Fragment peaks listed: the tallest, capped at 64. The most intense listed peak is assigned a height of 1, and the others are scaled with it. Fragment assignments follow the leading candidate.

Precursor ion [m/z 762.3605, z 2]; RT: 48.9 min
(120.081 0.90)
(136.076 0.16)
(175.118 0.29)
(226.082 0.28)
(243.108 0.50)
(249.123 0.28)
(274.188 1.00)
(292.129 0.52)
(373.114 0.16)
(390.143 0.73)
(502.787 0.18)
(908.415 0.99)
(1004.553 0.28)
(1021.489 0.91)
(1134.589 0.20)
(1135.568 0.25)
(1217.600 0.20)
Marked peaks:
175.118	y(1) +R
274.188	y(2) +V
908.415	y(7)
1021.489	y(8) +L
1134.589	y(9) +I
243.108	b(2) +NQ
390.143	b(3) +M(ox)
226.082	b(2)-NH3
373.114	b(3)-NH3
120.081	imm(F)
Matches:
- NQM(ox)ILFGE(cam)EDVR, probability 0.25
- NQM(ox)ILFGEE(cam)DVR, probability 0.25
- NQM(ox)ILFGEED(cam)VR, probability 0.20
The peaks do not settle the modification site.

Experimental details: The sample is from Homo sapiens. Experimental condition: strain: HEK293T; material: cell lysate; genotype: Flag-ACE2 overexpression; treatment: bait: Flag-ACE2; extract: anti-FLAG M2 immunoprecipitation, whole gel lane. The proteins had been digested by trypsin. Precursors were fragmented using HCD; instrument: Q Exactive HF.